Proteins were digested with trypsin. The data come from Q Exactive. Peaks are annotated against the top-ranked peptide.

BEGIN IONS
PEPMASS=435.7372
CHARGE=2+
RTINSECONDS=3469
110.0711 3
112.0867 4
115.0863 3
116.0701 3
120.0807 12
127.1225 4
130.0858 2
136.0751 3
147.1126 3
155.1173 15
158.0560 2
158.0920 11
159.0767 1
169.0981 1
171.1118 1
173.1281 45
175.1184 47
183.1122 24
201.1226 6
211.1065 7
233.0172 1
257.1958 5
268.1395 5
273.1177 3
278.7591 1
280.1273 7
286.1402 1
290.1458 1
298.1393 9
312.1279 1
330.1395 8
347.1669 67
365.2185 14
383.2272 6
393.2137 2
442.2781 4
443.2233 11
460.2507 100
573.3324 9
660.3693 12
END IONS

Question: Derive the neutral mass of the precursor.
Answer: 869.460 Da, the result of (m/z minus 1.00728) times 2.

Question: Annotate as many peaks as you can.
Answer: {"175.1184": "y1", "290.1458": "y2", "347.1669": "y3", "460.2507": "y4", "573.3324": "y5", "660.3693": "y6", "211.1065": "b2", "298.1393": "b3", "158.0920": "y1-NH3", "273.1177": "y2-NH3", "330.1395": "y3-NH3", "443.2233": "y4-NH3", "280.1273": "b3-H2O", "393.2137": "b4-H2O", "183.1122": "a2", "171.1118": "internal LG", "173.1281": "internal SI-CO", "201.1226": "internal SI", "286.1402": "internal LGD", "112.0867": "imm R-NH3"}

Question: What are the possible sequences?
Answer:
#1 (-17.03)-QVSILGDR - confident, 99%

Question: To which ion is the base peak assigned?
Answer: The ion y4 accounts for m/z 460.2507: the last 4 residues (LGDR), charge 1+.